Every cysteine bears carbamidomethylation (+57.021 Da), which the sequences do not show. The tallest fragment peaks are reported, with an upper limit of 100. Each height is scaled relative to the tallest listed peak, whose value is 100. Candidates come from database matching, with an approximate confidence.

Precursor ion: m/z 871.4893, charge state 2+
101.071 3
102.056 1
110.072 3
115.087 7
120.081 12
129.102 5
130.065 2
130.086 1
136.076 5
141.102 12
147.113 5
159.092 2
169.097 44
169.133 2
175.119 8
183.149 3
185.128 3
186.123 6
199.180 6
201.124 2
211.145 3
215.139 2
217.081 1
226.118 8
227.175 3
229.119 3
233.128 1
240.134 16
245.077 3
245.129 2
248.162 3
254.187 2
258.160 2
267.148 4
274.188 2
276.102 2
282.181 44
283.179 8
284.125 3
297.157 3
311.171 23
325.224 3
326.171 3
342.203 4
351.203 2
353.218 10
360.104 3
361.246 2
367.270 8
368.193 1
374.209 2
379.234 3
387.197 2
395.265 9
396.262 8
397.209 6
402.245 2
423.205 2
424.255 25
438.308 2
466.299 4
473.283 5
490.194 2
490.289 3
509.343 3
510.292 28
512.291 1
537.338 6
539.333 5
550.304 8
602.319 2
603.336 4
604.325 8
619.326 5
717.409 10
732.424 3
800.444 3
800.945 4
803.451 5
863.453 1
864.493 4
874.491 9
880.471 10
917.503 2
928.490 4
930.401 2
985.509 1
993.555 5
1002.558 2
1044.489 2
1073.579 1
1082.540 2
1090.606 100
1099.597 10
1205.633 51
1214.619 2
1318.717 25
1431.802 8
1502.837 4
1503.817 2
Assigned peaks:
m/z 101.07: Imm-Q
m/z 115.09: a2
m/z 136.08: Imm-Y
m/z 141.10: int. AP-CO
m/z 169.10: int. AP
m/z 175.12: y1
m/z 183.15: int. PL-CO
m/z 185.13: int. AL
m/z 199.18: int. LI-CO
m/z 201.12: int. ID-CO
m/z 211.15: int. PL
m/z 227.18: int. LI
m/z 229.12: int. ID
m/z 240.13: b3
m/z 245.13: int. LM
m/z 274.19: y2
m/z 282.18: int. PAL
m/z 311.17: b4
m/z 326.17: int. IDP
m/z 342.20: int. LID
m/z 353.22: int. APAL
m/z 374.21: int. PLY
m/z 395.27: int. PALI
m/z 396.26: a5
m/z 402.25: y3
m/z 424.26: b5
m/z 473.28: y4
m/z 509.34: a6
m/z 510.29: int. PALID
m/z 537.34: b6
m/z 604.33: y5
m/z 717.41: y6
m/z 800.44: y14++
m/z 800.95: y14++ isotope
m/z 880.47: y7
m/z 993.56: y8
m/z 1073.58: y9-NH3
m/z 1090.61: y9
m/z 1205.63: y10
m/z 1318.72: y11
m/z 1431.80: y12
m/z 1502.84: y13
Shortlist:
1) AAPALIDPLYLMAQVR [almost certain, 99%]
Bonds covered: 14 of 15; Protein match: Tetratricopeptide repeat protein 21A (TTC21A, Q8NDW8); Taxon: Homo sapiens; Observed mass: 1740.964 Da

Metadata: Species sampled: Homo sapiens. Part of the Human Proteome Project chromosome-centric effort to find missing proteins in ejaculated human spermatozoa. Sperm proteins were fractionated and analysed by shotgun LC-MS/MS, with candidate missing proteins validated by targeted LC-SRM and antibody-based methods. The sample was digested using trypsin. The experiment used HCD for fragmentation.